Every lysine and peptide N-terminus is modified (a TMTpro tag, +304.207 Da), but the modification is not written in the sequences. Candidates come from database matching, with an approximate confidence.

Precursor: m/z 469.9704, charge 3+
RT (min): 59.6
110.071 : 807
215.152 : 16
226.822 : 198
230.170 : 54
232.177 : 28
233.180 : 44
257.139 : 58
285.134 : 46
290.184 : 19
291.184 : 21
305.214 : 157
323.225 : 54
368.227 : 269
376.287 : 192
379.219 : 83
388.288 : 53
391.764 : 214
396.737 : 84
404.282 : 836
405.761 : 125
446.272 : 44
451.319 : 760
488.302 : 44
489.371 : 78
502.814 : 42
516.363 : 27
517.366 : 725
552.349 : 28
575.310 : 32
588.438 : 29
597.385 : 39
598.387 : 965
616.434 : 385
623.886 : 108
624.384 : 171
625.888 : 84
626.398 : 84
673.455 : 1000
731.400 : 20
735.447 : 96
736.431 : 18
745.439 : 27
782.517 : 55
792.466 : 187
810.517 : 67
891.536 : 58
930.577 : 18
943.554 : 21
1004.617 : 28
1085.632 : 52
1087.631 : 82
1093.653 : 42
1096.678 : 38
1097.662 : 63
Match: VIVGHFK (almost certain, 99%)
Modified residues: only the fixed ones
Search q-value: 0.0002
Taxon: Bdellovibrio bacteriovorus
Measured neutral mass: 1406.889 Da
Stretches of unproven order: none
Fragment annotation: imm H (110.07) | internal HF-CO (257.14) | internal HF (285.13) | y2-NH3²⁺ (291.18) | tag ion (305.21) | y3²⁺ (368.23) | a1 (376.29) | y4²⁺ (396.74) | b1 (404.28) | b5²⁺ (405.76) | y5²⁺ (446.27) | y1 (451.32) | a2 (489.37) | y6²⁺ (502.81) | b2 (517.37) | a3 (588.44) | y2 (598.39) | b3 (616.43) | b4 (673.46) | y3 (735.45) | a5 (782.52) | y4 (792.47) | b5 (810.52) | y5 (891.54) | y6 (1004.62)

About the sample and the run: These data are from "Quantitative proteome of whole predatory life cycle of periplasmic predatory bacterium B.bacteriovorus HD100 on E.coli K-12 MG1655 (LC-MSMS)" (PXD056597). The sample derives from Bdellovibrio bacteriovorus HD100. The sample: strain: HD100 and K-12 MG1655; material: cell pellet; genotype: wild type; medium: Ca/HEPES buffer. Protein cleavage by trypsin. Analysis was carried out on Orbitrap Fusion Lumos.